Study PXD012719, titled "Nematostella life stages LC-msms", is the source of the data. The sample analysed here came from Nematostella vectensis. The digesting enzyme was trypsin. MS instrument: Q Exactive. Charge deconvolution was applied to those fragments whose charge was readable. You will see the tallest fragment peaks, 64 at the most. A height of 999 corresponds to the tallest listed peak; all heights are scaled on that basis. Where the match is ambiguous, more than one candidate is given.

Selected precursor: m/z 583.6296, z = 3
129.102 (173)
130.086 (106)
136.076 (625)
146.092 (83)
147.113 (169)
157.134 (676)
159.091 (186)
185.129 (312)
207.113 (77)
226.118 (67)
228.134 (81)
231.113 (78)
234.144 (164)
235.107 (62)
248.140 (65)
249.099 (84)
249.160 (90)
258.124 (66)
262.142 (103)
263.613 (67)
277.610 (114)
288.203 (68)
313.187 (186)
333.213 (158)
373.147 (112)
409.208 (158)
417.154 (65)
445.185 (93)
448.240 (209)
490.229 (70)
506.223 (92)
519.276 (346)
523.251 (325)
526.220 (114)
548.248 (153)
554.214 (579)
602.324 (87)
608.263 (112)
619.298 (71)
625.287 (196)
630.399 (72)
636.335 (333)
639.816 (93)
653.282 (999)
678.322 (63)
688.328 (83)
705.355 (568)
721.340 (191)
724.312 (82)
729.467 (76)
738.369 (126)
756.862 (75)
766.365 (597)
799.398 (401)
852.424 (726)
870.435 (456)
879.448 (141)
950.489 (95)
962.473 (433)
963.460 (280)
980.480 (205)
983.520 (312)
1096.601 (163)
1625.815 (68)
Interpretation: [+57.0215]-AC[+57.0215]QHVILAYLNFDK
P(correct): 65%
Other possibilities: AC[+57.0215]QH[+57.0215]VILAYLNFDK, probability 5%
The site of the modification is ambiguous.
Precursor neutral mass: 1747.867 Da
Marked peaks (top candidate):
653.282 → b5
852.424 → y7-H2O
157.134 → int(LA-CO)
136.076 → imm. Y
766.365 → b6
554.214 → b4
870.435 → y7
799.398 → y6
636.335 → y5
523.251 → y4
983.520 → y8
185.129 → int(LA)
625.287 → a5
129.102 → y1-H2O
147.113 → y1
1096.601 → y9
409.208 → y3
879.448 → b7
738.369 → a6
277.610 → b4++
526.220 → a4
130.086 → y1-NH3
262.142 → y2
950.489 → b8
506.223 → y4-NH3
228.134 → int(LN)
207.113 → int(AY-CO)
490.229 → int(LNFD)
417.154 → b3
235.107 → int(AY)